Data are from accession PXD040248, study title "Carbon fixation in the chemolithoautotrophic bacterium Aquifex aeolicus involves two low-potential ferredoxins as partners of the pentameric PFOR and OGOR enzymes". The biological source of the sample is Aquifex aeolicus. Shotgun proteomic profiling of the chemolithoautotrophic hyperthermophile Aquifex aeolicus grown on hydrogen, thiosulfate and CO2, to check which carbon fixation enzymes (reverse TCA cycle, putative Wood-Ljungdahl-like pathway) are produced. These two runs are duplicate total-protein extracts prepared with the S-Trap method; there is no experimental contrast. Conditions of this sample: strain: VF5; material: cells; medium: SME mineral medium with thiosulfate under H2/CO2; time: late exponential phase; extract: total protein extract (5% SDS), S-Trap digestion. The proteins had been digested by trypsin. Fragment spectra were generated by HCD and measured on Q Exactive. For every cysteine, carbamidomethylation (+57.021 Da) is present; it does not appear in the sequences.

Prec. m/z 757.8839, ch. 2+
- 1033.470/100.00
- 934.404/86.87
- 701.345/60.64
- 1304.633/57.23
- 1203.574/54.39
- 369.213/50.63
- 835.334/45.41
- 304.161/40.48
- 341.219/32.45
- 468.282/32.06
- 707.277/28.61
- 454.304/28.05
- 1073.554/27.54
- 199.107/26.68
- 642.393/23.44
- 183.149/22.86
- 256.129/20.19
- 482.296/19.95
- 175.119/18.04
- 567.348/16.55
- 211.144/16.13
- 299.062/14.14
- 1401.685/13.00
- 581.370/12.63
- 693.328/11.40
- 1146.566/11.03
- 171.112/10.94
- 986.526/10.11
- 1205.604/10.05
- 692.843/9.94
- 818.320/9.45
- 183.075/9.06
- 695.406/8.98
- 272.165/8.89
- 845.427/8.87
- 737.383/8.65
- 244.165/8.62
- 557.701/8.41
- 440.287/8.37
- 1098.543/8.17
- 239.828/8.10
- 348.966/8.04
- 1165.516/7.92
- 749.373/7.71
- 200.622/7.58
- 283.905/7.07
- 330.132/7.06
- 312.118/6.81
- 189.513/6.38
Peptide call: IPTGIVVQCQDER
Conf.: 0.99
Alternatives: nothing close
Bond coverage: 10 of 12
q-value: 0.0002
Protein match: Peptide chain release factor 1 (prfA, O67032)
Protein's organism: Aquifex aeolicus
Precursor neutral mass: 1513.753 Da
Cleavage: one end was not made by the enzyme
Fragment matches: 171.112 -> internal-GI, 175.119 -> y1+, 183.149 -> a2+, 199.107 -> internal-PT, 211.144 -> b2+, 256.129 -> internal-PTG, 304.161 -> y2+, 341.219 -> a4+, 369.213 -> b4+, 440.287 -> internal-IVVQ, 454.304 -> a5+, 468.282 -> internal-PTGIV, 482.296 -> b5+, 567.348 -> internal-PTGIVV, 581.370 -> b6+, 701.345 -> y12++, 707.277 -> y5+, 749.373 -> p-NH3++, 835.334 -> y6+, 934.404 -> y7+, 1033.470 -> y8+, 1146.566 -> y9+, 1203.574 -> y10+, 1304.633 -> y11+, 1401.685 -> y12+